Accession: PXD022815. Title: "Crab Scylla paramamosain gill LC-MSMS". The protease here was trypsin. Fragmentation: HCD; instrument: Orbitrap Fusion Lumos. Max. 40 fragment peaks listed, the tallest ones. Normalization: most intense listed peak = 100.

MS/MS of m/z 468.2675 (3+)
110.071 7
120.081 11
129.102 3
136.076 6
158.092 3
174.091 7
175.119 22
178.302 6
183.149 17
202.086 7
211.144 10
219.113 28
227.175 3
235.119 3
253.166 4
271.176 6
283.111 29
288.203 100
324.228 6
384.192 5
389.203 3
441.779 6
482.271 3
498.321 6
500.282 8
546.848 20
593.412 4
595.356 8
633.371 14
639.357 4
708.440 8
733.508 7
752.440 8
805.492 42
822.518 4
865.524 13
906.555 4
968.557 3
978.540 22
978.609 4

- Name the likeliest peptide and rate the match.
  M(+15.99)YPILLRPDLR (confidence 0.99)

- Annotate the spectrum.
  175.12 y(1)+, 288.20 y(2)+, 500.28 y(4)+, 441.78 y(7)++, 498.32 y(8)++, 546.85 y(9)++, 158.09 y(1)-NH3+, 271.18 y(2)-NH3+, 482.27 y(4)-H2O+, 639.36 y(5)-NH3+, 752.44 y(6)-NH3+, 865.52 y(7)-NH3+, 978.61 y(8)-NH3+, 283.11 a(2)+, 183.15 PI-CO internal, 211.14 PI internal, 227.18 IL internal, 324.23 PIL internal, 593.41 PILLR internal, 136.08 imm Y

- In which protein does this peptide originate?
  SMB domain-containing protein (O3P69_007354, A0AAW0V5N7), residues 200 to 210.

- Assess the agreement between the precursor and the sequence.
  With a calculated m/z of 468.2674, the error comes to +0.3 ppm.